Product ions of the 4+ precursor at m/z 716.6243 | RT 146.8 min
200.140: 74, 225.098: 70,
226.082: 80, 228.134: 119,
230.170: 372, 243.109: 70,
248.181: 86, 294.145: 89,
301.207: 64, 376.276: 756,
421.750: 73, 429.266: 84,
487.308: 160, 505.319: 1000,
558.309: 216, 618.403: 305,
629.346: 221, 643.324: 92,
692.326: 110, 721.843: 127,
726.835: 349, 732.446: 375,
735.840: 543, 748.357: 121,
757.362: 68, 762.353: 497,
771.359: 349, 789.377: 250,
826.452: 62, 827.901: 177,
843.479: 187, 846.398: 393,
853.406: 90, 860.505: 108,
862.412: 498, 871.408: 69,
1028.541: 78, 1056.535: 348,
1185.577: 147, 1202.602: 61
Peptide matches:
1. (+229.16)-AQEAC(+57.02)GPLEM(+15.99)DSALSVVQNLEK(+229.16)	fairly confident
Backbone bonds with an ion: 13 of 21; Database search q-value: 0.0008; Protein: Talin-1 (TLN1, Q9Y490); Neutral mass: 2862.468 Da; Order not shown by the fragments: P7-L8, M10-V17
Fragment ions: 505.319 = y2 | 376.276 = y1 | 846.398 = b6 | 732.446 = y4 | 230.170 = tag ion | 771.359 = b5-H2O | 1056.535 = b8 | 618.403 = y3 | 789.377 = b5 | 629.346 = b4 | 558.309 = b3 | 843.479 = y5-NH3 | 487.308 = y2-H2O | 1185.577 = b9 | 228.134 = int(VQ) | 860.505 = y5 | 429.266 = b2 | 1028.541 = a8 | 200.140 = int(VQ-CO) | 421.750 = y5-H2O++ | 243.109 = int(QN) | 301.207 = b1

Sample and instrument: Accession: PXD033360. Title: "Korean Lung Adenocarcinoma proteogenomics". The analysed material came from Homo sapiens. Recorded for this sample: material: lung tissue; clinical group: never-smoker lung adenocarcinoma without EGFR or ALK alteration; extract: tryptic peptides, high-pH reversed-phase fraction, global proteome; fraction: 6. Proteolysis: trypsin. Tandem mass spectra were obtained on Q Exactive by means of HCD fragmentation.